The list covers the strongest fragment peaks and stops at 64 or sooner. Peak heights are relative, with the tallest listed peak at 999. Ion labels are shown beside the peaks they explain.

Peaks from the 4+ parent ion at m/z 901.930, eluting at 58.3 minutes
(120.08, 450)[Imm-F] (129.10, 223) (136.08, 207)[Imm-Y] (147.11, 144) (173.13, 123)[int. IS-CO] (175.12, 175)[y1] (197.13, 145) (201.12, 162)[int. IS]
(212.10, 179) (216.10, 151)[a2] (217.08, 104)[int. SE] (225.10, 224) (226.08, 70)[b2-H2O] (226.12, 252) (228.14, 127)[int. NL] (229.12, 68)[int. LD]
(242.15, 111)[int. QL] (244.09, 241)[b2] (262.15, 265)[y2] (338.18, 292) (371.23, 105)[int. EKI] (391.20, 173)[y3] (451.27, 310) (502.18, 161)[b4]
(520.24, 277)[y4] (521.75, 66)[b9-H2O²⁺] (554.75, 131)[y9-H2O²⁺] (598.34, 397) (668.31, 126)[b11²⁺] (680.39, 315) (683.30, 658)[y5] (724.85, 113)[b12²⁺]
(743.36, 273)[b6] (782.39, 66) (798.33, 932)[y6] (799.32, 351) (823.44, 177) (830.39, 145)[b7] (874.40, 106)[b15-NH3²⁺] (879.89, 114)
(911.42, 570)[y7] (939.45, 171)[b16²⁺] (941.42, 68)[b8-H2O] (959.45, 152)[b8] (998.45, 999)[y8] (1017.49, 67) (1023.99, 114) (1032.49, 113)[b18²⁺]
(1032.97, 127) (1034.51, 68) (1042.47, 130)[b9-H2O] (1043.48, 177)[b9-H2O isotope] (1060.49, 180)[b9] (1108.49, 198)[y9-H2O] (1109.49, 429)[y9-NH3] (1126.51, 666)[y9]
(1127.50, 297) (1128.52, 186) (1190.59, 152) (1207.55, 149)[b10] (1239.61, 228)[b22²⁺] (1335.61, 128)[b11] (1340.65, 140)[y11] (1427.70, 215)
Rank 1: NEEEKISETFQLDSNLGEISTLQSLDYEESR as its M+1 isotope, probability 0.65; alternatively NEEEKISETFQLDSN[+0.9840]LGEISTLQSLDYEESR, probability 0.25
Protein: Protocadherin gamma-A5 (PCDHGA5, Q9Y5G8) | Protein positions: 283-313 | Neutral mass: 3603.691 Da (M+1 peak)

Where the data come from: The biological material was derived from Homo sapiens. Proteins were cut into peptides with trypsin. Peptide fragmentation: HCD.